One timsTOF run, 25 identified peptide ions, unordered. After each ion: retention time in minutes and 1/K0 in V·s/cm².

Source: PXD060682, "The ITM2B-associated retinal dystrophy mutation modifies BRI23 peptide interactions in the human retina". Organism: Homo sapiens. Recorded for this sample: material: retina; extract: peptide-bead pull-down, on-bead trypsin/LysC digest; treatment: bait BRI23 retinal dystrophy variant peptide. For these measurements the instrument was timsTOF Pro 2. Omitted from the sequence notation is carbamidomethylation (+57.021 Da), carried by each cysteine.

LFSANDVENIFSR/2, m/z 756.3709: 38.4 min, 1/K0 1.035
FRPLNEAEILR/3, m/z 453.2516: 26.8 min, 1/K0 0.802
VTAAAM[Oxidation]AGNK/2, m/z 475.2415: 34.4 min, 1/K0 0.804
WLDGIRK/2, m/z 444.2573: 16.8 min, 1/K0 0.818
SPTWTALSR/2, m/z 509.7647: 22.1 min, 1/K0 0.840
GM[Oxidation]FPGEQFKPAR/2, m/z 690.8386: 17.8 min, 1/K0 0.987
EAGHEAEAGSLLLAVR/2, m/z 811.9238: 29.8 min, 1/K0 1.069
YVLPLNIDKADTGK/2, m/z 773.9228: 29.5 min, 1/K0 1.067
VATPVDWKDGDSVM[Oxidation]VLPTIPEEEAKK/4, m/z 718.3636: 34.8 min, 1/K0 0.960
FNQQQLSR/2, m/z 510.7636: 10.5 min, 1/K0 0.857
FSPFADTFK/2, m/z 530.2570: 31.4 min, 1/K0 0.863
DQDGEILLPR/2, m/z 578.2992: 25.7 min, 1/K0 0.890
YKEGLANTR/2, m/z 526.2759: 6.9 min, 1/K0 0.854
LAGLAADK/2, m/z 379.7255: 10.6 min, 1/K0 0.753
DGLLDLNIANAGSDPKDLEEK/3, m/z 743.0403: 34.7 min, 1/K0 0.976
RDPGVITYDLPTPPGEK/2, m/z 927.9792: 28.2 min, 1/K0 1.131
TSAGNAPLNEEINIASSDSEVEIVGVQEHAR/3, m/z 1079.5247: 35.1 min, 1/K0 1.218
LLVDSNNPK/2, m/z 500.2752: 11.6 min, 1/K0 0.840
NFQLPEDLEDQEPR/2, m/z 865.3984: 32.1 min, 1/K0 1.079
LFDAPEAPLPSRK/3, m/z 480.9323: 22.9 min, 1/K0 0.839
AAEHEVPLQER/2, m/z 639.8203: 10.2 min, 1/K0 0.932
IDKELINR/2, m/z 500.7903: 10.9 min, 1/K0 0.846
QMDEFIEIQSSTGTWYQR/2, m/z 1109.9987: 42.0 min, 1/K0 1.236
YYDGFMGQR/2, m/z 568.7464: 21.0 min, 1/K0 0.884
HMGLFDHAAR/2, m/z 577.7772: 14.3 min, 1/K0 0.934